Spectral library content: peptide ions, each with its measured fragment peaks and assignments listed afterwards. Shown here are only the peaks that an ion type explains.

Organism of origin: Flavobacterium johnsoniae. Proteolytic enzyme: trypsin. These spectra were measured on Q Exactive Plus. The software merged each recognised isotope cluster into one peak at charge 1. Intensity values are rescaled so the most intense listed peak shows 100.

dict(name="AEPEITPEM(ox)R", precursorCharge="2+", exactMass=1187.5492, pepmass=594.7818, mz=np.array([84.0447, 86.0968, 102.0552, 173.0918, 175.1183, 201.0865, 322.1528, 340.1866, 441.2322, 484.2511, 548.2485, 585.2974, 649.2968, 698.3806, 762.3799, 827.4239, 891.4222, 924.4775, 970.4633, 988.4752]), intensity=np.array([1.84, 3.79, 5.31, 15.73, 3.18, 9.40, 5.70, 17.09, 9.75, 9.84, 34.56, 14.53, 40.98, 17.33, 46.95, 8.45, 17.49, 30.05, 7.17, 100.00]), assignment=["imm. E-H2O", "imm. L/I", "imm. E", "a2", "y1", "b2", "y2", "internal PEI", "internal PEIT", "y4-CH4SO", "y4", "y5-CH4SO", "y5", "y6-CH4SO", "y6", "y7-CH4SO", "y7", "y8-CH4SO", "y8-H2O", "y8"])
Estimated probability: 99%

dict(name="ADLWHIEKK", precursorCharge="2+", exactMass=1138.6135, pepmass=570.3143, mz=np.array([84.0812, 86.0969, 102.0552, 110.0715, 129.1021, 130.0862, 147.1124, 159.0776, 159.0913, 187.0709, 275.2078, 300.1563, 327.6992, 404.2503, 420.7361, 437.2305, 477.2795, 486.2370, 508.2856, 517.3330, 534.7936, 623.2968, 636.3767, 654.3901, 736.3715, 865.4193]), intensity=np.array([54.07, 100.00, 14.72, 14.20, 93.39, 31.70, 59.26, 11.17, 40.61, 7.07, 17.68, 21.56, 6.71, 11.52, 6.76, 12.08, 16.38, 8.48, 19.13, 12.07, 7.83, 17.84, 8.04, 71.43, 18.67, 20.60]), assignment=["imm. K-NH3", "imm. L/I", "imm. E", "imm. H", "y1-H2O", "y1-NH3", "y1", "a2", "imm. W", "b2", "y2", "b3", "y5 2+", "y3", "y6 2+", "internal LWH", "y7 2+", "b4", "internal HIEK", "y4", "y8 2+", "b5", "y5-H2O", "y5", "b6", "b7"])
Estimated probability: 99%

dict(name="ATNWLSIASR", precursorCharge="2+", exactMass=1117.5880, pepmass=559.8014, mz=np.array([159.0915, 173.0920, 175.1193, 262.1508, 269.1250, 287.1354, 445.2184, 446.2738, 473.2150, 533.3051, 551.2896, 646.3875, 832.4686, 946.5037]), intensity=np.array([63.04, 10.71, 14.98, 27.58, 10.61, 13.45, 12.38, 15.66, 18.69, 93.93, 9.47, 100.00, 33.65, 25.16]), assignment=["imm. W", "b2", "y1", "y2", "b3-H2O", "b3", "a4", "y4", "b4", "y5", "precursor-NH3 2+", "y6", "y7", "y8"])
Estimated probability: 99%

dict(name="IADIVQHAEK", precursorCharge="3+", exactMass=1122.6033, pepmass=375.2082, mz=np.array([84.0451, 84.0812, 86.0969, 101.0712, 110.0715, 129.1023, 130.0865, 147.1129, 157.1330, 185.1288, 300.1549, 356.1899, 365.1921, 436.2309, 484.2509, 505.7655, 594.2993, 595.2875, 612.3086, 711.3777, 824.4642, 939.4886]), intensity=np.array([3.30, 8.17, 100.00, 1.90, 4.17, 11.56, 5.83, 10.87, 8.44, 2.14, 5.30, 4.71, 2.53, 2.56, 9.54, 2.07, 3.86, 6.73, 6.78, 24.40, 6.52, 8.54]), assignment=["imm. E-H2O", "imm. K-NH3", "imm. L/I", "imm. Q", "imm. H", "y1-H2O", "y1-NH3", "y1", "a2", "b2", "b3", "y6 2+", "internal VQH", "internal VQHA", "y4", "y9 2+", "y5-H2O", "y5-NH3", "y5", "y6", "y7", "y8"])
Estimated probability: 99%

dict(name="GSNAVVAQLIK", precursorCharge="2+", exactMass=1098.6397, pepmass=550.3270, mz=np.array([84.0813, 86.0969, 87.0558, 101.0713, 129.1021, 130.0862, 145.0599, 147.1128, 259.1036, 260.1964, 299.1710, 302.1449, 312.1296, 330.1397, 373.2815, 412.2565, 429.2121, 572.3755, 671.4451, 770.5148, 841.5483]), intensity=np.array([23.89, 88.48, 52.25, 13.87, 21.86, 11.47, 7.76, 39.67, 28.69, 12.62, 15.17, 16.85, 7.16, 33.69, 12.41, 12.20, 8.59, 39.11, 100.00, 62.16, 8.92]), assignment=["imm. K-NH3", "imm. L/I", "imm. N", "imm. Q", "y1-H2O", "y1-NH3", "b2", "y1", "b3", "y2", "internal VAQ", "a4", "b4-H2O", "b4", "y3", "internal VAQL", "b5", "y5", "y6", "y7", "y8"])
Estimated probability: 99%

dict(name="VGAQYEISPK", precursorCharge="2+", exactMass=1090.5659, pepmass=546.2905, mz=np.array([84.0448, 84.0812, 86.0970, 101.0714, 102.0550, 129.1023, 130.0860, 136.0756, 147.1130, 157.0972, 185.0921, 200.1045, 200.1392, 228.1348, 244.1650, 331.1980, 573.3179, 736.3860, 864.4471, 935.4768, 992.4993]), intensity=np.array([11.58, 34.64, 59.03, 12.21, 5.41, 52.54, 17.46, 100.00, 28.15, 26.27, 6.46, 5.47, 4.08, 6.96, 39.16, 13.46, 5.93, 25.29, 9.83, 5.56, 20.87]), assignment=["imm. E-H2O", "imm. K-NH3", "imm. L/I", "imm. Q", "imm. E", "a2", "y1-NH3", "imm. Y", "y1", "b2", "internal SP", "internal AQ", "a3", "b3", "y2", "y3", "y5", "y6", "y7", "y8", "y9"])
Estimated probability: 99%